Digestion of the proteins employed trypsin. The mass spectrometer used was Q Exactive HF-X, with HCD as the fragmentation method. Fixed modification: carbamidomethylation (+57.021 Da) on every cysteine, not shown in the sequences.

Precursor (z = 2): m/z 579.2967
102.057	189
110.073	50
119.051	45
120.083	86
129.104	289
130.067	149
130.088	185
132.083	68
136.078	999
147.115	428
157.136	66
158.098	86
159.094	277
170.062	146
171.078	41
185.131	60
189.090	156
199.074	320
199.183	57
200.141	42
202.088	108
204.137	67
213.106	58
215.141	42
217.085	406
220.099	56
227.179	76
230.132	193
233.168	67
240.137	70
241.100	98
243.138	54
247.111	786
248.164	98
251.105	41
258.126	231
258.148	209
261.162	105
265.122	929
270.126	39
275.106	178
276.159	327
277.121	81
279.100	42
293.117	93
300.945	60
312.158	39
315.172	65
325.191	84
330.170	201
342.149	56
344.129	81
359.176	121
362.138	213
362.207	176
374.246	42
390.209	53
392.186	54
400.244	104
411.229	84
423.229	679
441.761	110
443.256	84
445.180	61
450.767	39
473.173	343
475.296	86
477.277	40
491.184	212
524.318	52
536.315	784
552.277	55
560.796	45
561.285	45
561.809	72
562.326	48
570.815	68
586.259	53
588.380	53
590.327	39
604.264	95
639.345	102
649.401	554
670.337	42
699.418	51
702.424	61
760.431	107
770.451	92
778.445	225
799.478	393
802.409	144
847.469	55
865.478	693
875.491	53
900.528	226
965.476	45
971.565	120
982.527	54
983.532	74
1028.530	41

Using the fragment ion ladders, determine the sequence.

Taking the precursor at m/z 579.2967 with its charge of 2+, we get a neutral mass of 1156.579 Da.

Reading the y ions from the C-terminus, with water plus a proton (19.018) as the start:
y1 147.115: +128.097 = K
y2 276.159: +129.044 = E
y3 423.229: +147.070 = F
y4 536.315: +113.086 = L/I
y5 649.401: +113.086 = L/I
y6 778.445: +129.044 = E
y7 865.478: +87.033 = S
Beyond the last y ion, up to the whole peptide (MH+): 292.11 = a gap that may be E + Y (this step gives no order)

These steps get as far as <292.11>SELLFEK, leaving the gaps open. I and L are not distinguished.

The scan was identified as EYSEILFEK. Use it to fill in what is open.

EY weighs 292.106, for the gap of 292.11.
The peptide's calculated mass is 1156.565 Da.

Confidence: 0.99
Marked peaks: 147.115 y1 | 276.159 y2 | 423.229 y3 | 536.315 y4 | 649.401 y5 | 778.445 y6 | 865.478 y7 | 293.117 b2 | 129.104 y1-H2O | 130.088 y1-NH3 | 258.148 y2-H2O | 760.431 y6-H2O | 847.469 y7-H2O | 275.106 b2-H2O | 362.138 b3-H2O | 491.184 b4-H2O | 604.264 b5-H2O | 102.057 a1 | 265.122 a2 | 189.090 int SE-CO | 199.074 int SE-H2O | 199.183 int IL-CO | 215.141 int EI-CO | 217.085 int SE | 227.179 int IL | 233.168 int LF-CO | 243.138 int EI | 251.105 int YS | 261.162 int LF | 277.121 int FE | 312.158 int SEI-H2O | 330.170 int SEI | 374.246 int ILF | 390.209 int LFE | 443.256 int SEIL | 120.083 imm(F) | 136.078 imm(Y)
Apparently also in the isolation window: KLEITNAYYDIYTK [z=3] - 248.164 y2 | 411.229 y3 | 524.318 y4 | 639.345 y5 | 699.418 b6 | 770.451 b7 | 802.409 y6 | 965.476 y7